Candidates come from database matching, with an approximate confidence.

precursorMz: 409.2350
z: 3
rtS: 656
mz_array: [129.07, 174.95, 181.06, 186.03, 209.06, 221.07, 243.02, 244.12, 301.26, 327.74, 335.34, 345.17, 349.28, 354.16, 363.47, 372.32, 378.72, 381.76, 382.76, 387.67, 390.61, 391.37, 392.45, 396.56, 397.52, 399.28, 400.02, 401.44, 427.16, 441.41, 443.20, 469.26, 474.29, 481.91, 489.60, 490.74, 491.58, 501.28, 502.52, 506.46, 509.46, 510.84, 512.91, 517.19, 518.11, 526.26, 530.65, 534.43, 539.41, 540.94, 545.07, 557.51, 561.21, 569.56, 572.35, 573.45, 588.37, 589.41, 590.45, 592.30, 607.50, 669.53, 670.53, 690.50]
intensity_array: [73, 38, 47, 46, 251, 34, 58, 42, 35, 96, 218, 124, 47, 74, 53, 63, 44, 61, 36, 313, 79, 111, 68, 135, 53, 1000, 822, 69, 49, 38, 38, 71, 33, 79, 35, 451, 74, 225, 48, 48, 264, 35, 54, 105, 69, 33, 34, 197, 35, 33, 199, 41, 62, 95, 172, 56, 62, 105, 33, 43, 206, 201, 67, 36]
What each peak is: 399.28 = y8^2 | 490.74 = b10^2 | 509.46 = y10^2 | 209.06 = b2 | 501.28 = y5 | 335.34 = y7^2 | 545.07 = y11^2 | 572.35 = y6 | 345.17 = y3 | 517.19 = b11-18^2 | 327.74 = b6^2 or b10^3 | 573.45 = y6 M+1 | 181.06 = a2 | 526.26 = b11^2
Proposed peptides:
#1 HAYGKPAGVVAR	99%
Mods: none
Monoisotopic mass: 1224.6727 Da
Stretches of unproven order: Y3-G4, G8-V9

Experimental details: Recorded for this sample: organism: Thraustochytrium sp; strain: ATCC 26185; material: cells; treatment: NaCl 0 g/L. Proteins were proteolysed with trypsin. The method of fragmentation was CID. MS2 resolution: low (0.5 m/z tolerance).